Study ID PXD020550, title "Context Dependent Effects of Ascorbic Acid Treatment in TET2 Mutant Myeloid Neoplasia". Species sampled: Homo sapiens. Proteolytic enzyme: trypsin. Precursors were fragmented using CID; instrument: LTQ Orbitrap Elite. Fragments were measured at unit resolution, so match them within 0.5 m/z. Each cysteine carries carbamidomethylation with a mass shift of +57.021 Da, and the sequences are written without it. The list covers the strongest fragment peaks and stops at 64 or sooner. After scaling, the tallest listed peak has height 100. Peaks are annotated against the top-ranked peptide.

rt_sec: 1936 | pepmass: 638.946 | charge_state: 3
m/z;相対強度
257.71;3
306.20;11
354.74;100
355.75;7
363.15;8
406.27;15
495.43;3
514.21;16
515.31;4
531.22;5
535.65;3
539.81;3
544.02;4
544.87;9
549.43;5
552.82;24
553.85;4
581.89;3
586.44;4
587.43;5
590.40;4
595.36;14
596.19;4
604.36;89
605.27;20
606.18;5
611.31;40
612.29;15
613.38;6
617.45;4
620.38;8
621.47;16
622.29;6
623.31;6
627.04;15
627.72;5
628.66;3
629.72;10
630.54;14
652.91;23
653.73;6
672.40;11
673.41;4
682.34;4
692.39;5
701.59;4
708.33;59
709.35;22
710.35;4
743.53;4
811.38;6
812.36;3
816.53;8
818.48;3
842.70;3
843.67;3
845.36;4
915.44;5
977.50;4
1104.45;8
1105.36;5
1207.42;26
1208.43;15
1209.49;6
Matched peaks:
y4 514.21
y4++ 257.71
y5 611.31
y5++ 306.20
y6 708.33
y6++ 354.74
y9++ 535.65
b7 845.36
b10 1207.42
b10++ 604.36
b11++ 652.91
b10-H2O++ or y15+++ 595.36
y4 13C 515.31
y5 13C 612.29
y6 13C 709.35
b10 13C 1208.43
ID: MHVQEYGSDCPPPNQR (highly likely, 90%)
Mods: only the fixed ones
Molecular formula: C79H119N25O27S2
Calculated monoisotopic mass: 1913.8149 Da
Bond coverage: 4 of 15
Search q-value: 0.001
Specificity: one end was not made by the enzyme
Residues the ladder does not order: M1-G7, S8-C10, P13-R16